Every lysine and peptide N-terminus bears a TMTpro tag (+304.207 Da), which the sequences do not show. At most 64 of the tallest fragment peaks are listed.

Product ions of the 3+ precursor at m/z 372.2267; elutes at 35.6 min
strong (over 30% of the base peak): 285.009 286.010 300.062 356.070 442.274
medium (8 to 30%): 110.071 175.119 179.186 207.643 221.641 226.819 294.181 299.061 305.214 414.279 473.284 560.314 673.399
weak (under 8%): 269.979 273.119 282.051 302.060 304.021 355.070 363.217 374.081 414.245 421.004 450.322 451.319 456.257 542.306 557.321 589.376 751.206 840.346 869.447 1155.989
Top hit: HLSNALR
Chance of being right: 80%
Not ruled out: HISNAIR, 15%
Interpreted peaks for the first candidate: 110.07 is imm. H, 175.12 is y1, 221.64 is b1(2+), 273.12 is internal SNA, 305.21 is intact tag, 414.28 is a1, 442.27 is b1, 456.26 is y4-NH3, 473.28 is y4, 542.31 is y5-H2O, 560.31 is y5, 673.40 is y6

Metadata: Protease for the digest: trypsin. Instrument | Orbitrap Fusion Lumos.